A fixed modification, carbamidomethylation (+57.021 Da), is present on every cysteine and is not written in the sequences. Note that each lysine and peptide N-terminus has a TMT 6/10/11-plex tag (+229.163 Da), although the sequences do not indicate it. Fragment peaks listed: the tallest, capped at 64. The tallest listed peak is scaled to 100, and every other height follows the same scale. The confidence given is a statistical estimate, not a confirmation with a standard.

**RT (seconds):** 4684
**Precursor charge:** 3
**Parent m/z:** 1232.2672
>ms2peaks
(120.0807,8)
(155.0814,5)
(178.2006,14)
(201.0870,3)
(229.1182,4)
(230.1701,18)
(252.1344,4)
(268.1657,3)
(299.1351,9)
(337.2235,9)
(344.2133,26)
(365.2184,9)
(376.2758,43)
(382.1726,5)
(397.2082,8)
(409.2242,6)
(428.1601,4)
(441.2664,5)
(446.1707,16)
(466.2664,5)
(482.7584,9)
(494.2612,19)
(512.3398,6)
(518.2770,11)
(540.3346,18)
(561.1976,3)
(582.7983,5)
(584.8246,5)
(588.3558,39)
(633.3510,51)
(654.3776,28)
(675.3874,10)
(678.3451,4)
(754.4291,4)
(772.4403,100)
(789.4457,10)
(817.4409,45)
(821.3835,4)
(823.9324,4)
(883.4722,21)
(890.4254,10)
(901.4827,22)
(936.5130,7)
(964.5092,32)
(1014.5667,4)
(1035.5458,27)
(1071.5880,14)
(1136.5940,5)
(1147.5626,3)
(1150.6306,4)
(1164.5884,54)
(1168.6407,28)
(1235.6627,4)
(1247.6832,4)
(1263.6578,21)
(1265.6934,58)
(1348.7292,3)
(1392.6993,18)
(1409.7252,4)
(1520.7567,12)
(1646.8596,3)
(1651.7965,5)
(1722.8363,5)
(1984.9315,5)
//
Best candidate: NPVNYFAEVEQMAFDPSNM(ox)PPGIEPSPDK [99%]
Elemental formula: C159[13C]8H250N36[15N]2O52S2
Matched intensity: 90%
Backbone bonds with an ion: 23 of 28
Measured neutral mass: 3693.780 Da
Order not fixed by the main ion series: F14-D15, P16-M19, P27-D28
Explained peaks:
y5 772.4403
y10 1265.6934
b8 1164.5884
y10++ 633.3510
b5 817.4409
y1 376.2758
y3 588.3558
b6 964.5092
y9 1168.6407
b4 654.3776
b7 1035.5458
b1 344.2133
y6 901.4827
b9 1263.6578
y6-H2O 883.4722
int(PPGIE) 494.2612
b10 1392.6993
b3 540.3346
whole tag 230.1701
int(PSNM(ox)) 446.1707
y8 1071.5880
b11 1520.7567
y4 675.3874
a5 789.4457
int(PSN) 299.1351
int(PPGI) 365.2184
int(PGIE) 397.2082
immonium F 120.0807
a6 936.5130
a3 512.3398
a8 1136.5940
b13 1722.8363
y9++ 584.8246
b2 441.2664
b12 1651.7965
int(PG) 155.0814
b15 1984.9315
y5-H2O 754.4291
y10-H2O 1247.6832
y9-H2O 1150.6306
y7 1014.5667
int(PPG) 252.1344
a9 1235.6627
int(EV) 229.1182
y11-CH4SO 1348.7292
int(PGI) 268.1657
b8-NH3 1147.5626
y14-CH4SO 1646.8596
int(AE) 201.0870

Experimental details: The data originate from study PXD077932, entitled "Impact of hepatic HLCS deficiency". The specimen is from Mus musculus. Experimental condition: run type: fraction series; material: liver; genotype: Hlcs floxed; time: 24 h fasted; tmt mix: eGFP-injected control and iCre-injected Hlcs liver knockout; fraction: 3. The protein sample was treated with trypsin for digestion. Precursors were fragmented using HCD; instrument: Orbitrap Fusion Lumos.